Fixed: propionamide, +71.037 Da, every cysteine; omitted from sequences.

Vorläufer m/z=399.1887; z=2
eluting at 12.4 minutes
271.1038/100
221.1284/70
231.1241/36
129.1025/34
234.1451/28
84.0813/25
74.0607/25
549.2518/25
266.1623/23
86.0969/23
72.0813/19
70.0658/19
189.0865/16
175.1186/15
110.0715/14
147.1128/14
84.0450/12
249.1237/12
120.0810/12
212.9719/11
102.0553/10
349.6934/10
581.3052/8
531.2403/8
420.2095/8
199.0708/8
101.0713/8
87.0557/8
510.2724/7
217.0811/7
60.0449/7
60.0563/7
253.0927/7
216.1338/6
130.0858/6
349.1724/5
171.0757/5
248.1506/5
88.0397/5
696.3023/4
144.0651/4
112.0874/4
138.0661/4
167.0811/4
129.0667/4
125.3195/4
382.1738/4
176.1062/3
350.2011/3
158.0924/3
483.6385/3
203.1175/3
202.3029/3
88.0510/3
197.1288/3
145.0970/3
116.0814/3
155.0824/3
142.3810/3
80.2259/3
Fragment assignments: 60.0449 [imm S], 74.0607 [a1], 84.0450 [imm E-H2O], 84.0813 [imm K-NH3], 88.0397 [imm D], 102.0553 [imm E], 120.0810 [imm F], 129.1025 [y1-H2O], 130.0858 [y1-NH3], 147.1128 [y1], 216.1338 [y2-H2O], 221.1284 [a2], 234.1451 [y2], 249.1237 [b2], 349.1724 [y3], 420.2095 [y4], 531.2403 [y5-H2O], 549.2518 [y5]
Possible peptides: {"TFEADSK": 0.99}
Precursor mass error: +3.2 ppm
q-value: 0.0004
Organism: Bos taurus
Precursor neutral mass: 796.363 Da
Order not shown by the fragments: T1-F2

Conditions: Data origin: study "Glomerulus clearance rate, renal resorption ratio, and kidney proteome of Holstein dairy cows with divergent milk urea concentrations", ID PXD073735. Source species: Bos taurus. Conditions of this sample: strain: German Holstein; material: kidney cortex and medulla; medium: total mixed ration, 15% crude protein. Digest: trypsin. The peptides were measured on Q Exactive HF.